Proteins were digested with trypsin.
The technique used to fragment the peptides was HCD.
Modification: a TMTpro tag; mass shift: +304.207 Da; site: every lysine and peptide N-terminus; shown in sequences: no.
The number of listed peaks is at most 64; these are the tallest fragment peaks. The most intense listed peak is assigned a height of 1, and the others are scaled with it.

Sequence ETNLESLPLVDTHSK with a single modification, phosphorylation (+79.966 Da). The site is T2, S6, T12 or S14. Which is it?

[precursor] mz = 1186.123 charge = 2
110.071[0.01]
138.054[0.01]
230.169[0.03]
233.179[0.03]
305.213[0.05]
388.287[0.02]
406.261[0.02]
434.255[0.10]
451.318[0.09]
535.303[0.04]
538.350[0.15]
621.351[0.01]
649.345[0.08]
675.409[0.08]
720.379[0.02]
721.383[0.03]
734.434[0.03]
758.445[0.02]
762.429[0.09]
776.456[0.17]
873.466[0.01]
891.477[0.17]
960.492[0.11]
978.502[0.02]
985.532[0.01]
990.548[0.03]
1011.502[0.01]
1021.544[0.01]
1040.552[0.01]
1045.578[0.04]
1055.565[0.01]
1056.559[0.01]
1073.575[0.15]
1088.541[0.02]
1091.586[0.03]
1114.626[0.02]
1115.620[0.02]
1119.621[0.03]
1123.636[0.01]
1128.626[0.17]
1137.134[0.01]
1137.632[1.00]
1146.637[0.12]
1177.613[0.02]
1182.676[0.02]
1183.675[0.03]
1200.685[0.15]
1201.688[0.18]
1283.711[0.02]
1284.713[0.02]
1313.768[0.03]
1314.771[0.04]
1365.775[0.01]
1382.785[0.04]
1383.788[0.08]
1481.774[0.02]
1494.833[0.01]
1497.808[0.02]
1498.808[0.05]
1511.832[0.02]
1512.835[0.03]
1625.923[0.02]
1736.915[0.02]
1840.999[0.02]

Site = S6; peptide = ETNLES[+79.9663]LPLVDTHSK. The signal assigned to b2 at 535.303, b3 at 649.345 and b4 at 762.429 is compatible with S6 and not with T2. The fragment evidence, y4 at 776.456, y6 at 990.548 and y8 at 1200.685, agrees with S6 but not with T12. Take y2 at 538.350, y4 at 776.456 and y8 at 1200.685: this evidence fits S6 and not S14.

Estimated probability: 99%
Peak assignments:
y1	451.318
y2	538.350
y3	675.409
y4	776.456
y6	990.548
y8	1200.685
y9	1313.768
b1	434.255
b2	535.303
b3	649.345
b4	762.429
b5	891.477
y4-H2O	758.445
y8-H2O	1182.676
y11-H3PO4	1511.832
b5-H2O	873.466
b6-H3PO4	960.492
b7-H3PO4	1073.575
b9-H3PO4	1283.711
b10-H3PO4	1382.785
b11-H3PO4	1497.808
a1	406.261
a3	621.351
a4	734.434
precursor-H3PO4++	1137.134
precursor-NH3++	1177.613
imm. H	110.071
tag ion	305.213
y8-H2O 13C	1183.675
y8 13C	1201.688
b9-H3PO4 13C	1284.713
y9 13C	1314.771
y11-H3PO4 13C	1512.835